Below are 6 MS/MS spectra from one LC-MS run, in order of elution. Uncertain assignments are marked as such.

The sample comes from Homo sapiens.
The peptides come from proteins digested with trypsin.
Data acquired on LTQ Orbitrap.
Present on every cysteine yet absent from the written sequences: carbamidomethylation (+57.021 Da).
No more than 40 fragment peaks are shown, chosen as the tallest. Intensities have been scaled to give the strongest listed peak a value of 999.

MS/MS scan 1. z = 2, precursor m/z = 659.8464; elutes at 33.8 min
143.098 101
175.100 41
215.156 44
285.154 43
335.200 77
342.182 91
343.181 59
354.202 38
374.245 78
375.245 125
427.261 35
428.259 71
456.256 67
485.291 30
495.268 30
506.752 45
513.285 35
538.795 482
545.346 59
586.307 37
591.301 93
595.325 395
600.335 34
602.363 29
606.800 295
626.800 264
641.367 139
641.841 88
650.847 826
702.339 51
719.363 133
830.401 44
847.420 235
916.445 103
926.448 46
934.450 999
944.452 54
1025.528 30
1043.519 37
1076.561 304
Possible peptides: {"EIK[+14.0157]SQQSEVTR": "90%"}
Theoretical neutral mass: 1317.6888 Da
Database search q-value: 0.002
Source protein: SH3 domain-binding glutamic acid-rich-like protein 3 (SH3BGRL3, Q9H299)
Order taken from the database: S7-E8, T10-R11
Fragment ions: y5 591.301; y6 +Q 719.363; y7 +Q 847.420; y8 +S 934.450; y9 +K[+14.0157] 1076.561; y9 2+ 538.795; y10 2+ +I 595.325; b5 600.335; b8 +QSE 944.452; b9 +V 1043.519; y6-NH3 702.339; y7-NH3 830.401; y8-H2O 916.445; b8-H2O 926.448; b9-H2O 1025.528; precursor-H2O 2+ 650.847

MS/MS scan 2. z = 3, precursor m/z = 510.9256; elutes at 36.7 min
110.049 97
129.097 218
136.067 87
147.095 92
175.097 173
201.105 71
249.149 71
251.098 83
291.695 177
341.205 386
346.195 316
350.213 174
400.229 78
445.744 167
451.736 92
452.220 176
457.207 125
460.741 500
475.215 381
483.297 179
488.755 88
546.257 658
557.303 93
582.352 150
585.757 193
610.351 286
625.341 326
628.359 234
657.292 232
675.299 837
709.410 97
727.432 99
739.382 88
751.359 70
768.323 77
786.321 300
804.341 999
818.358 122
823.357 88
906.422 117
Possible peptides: {"EKK[+14.0157]EVVEEAENGR": "15%", "EK[+14.0157]KEVVEEAENGR": "15%", "anything else": "70%"}
Positional isomers that this scan does not fully resolve.
Fragment ions for the first candidate: y4 475.215; y5 +A 546.257; y6 +E 675.299; y7 +E 804.341; b5 628.359; b6 +V 727.432; y4-H2O 457.207; y6-H2O 657.292; y7-H2O 786.321; b5-H2O 610.351; b6-H2O 709.410

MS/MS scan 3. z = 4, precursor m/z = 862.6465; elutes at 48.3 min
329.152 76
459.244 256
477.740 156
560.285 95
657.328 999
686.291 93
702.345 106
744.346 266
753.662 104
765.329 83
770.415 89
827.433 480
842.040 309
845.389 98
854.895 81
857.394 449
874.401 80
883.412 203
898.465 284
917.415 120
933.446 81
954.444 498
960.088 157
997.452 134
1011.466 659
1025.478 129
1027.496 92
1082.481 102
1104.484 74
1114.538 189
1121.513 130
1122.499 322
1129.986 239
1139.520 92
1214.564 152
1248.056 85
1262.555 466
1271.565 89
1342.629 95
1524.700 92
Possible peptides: {"GNSGEP[+15.9949]GAP[+15.9949]GSKGDTGAKGEP[+15.9949]GPVGVQGPP[+15.9949]GPAGEEGK": "30%", "anything else": "70%"}
Fragment ions: y8 744.346; y9 +P[+15.9949] 857.394; y10 +P 954.444; y11 +G 1011.466; y12 +Q 1139.520; y12-H2O 1121.513; y12-NH3 1122.499

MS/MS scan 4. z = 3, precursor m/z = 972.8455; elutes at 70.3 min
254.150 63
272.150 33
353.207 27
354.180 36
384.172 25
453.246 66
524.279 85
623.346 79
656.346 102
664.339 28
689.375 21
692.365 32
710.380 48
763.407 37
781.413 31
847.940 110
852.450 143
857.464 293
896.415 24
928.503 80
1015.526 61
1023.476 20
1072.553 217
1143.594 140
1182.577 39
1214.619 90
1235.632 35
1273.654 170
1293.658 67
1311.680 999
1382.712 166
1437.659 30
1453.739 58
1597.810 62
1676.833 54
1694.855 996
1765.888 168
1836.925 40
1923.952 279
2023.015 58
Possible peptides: {"LASVPAGGAVAVSAAPGSAAPAAGSAPAAAEEK[+14.0157]K": "65%", "LASVPAGGAVAVSAAPGSAAPAAGSAPAAAE[+14.0157]EKK": "10%", "LASVPAGGAVAVSAAPGSAAPAAGSAPAAAEE[+14.0157]KK": "10%", "LASVPAGGAVAVSAAPGSAAPAAGSAPAAAEEKK[+14.0157]": "5%"}
Positional isomers that this scan does not fully resolve.
Source protein: Large ribosomal subunit protein P2 (RPLP2, P05387)
Fragment ions for the first candidate: y6 689.375; y8 +PA 857.464; y9 +A 928.503; y10 +S 1015.526; y11 +G 1072.553; y12 +A 1143.594; y13 +A 1214.619; y14 +P 1311.680; y14 2+ 656.346; y15 +A 1382.712; y16 +A 1453.739; y18 +GS 1597.810; y19 +P 1694.855; y19 2+ 847.940; y20 +A 1765.888; y21 +A 1836.925; y22 +S 1923.952; y23 +V 2023.015; y30 2+ 1273.654; y14-H2O 1293.658; y19-H2O 1676.833; b3-H2O 254.150

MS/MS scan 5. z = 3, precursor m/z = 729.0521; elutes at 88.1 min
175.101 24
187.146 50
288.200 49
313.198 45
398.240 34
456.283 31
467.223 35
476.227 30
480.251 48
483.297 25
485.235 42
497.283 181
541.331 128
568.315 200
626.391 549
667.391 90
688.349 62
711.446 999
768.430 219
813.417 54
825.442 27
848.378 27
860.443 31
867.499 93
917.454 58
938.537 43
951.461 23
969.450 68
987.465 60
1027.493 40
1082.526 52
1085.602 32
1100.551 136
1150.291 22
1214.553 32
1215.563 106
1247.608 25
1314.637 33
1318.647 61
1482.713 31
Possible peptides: {"EAAGK[+14.0157]SSGPTSLFAVTVAPPGAR": "35%", "anything else": "65%"}
Fragment ions: y5 497.283; y6 +A 568.315; y7 +V 667.391; y8 +T 768.430; y9 +V 867.499; y10 +A 938.537; y11 +F 1085.602; b11 987.465; b12 +L 1100.551; b13 +F 1247.608; b14 +A 1318.647; y5-NH3 480.251; b11-H2O 969.450; b11-H2O 2+ 485.235; b12-H2O 1082.526

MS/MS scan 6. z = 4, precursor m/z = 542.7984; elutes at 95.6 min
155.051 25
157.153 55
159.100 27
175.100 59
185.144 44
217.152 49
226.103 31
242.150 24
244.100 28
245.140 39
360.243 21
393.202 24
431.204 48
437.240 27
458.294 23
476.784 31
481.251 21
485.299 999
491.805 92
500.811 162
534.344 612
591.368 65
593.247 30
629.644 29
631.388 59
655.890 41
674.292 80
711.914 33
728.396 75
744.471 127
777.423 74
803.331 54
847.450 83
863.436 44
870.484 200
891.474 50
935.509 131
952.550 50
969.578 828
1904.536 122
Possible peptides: {"ALPFWNEEIVPQIK[+14.0157]EGKR": "30%", "ALPFWNEEIVPQIKEGK[+14.0157]R": "5%", "anything else": "65%"}
Positional isomers that this scan does not fully resolve.
Fragment ions for the first candidate: y4 2+ 245.140; y5 +K[+14.0157] 631.388; y6 +I 744.471; y8 +PQ 969.578; y8 2+ 485.299; y10 2+ +IV 591.368; y11 2+ +E 655.890; y13 2+ +NE 777.423; y14 2+ +W 870.484; y8-NH3 952.550; y8-NH3 2+ 476.784; y12-NH3 2+ 711.914; y15-NH3 2+ 935.509; int. QI 242.150; int. PFW 431.204; int. PFWNE 674.292; int. PFWNEE 803.331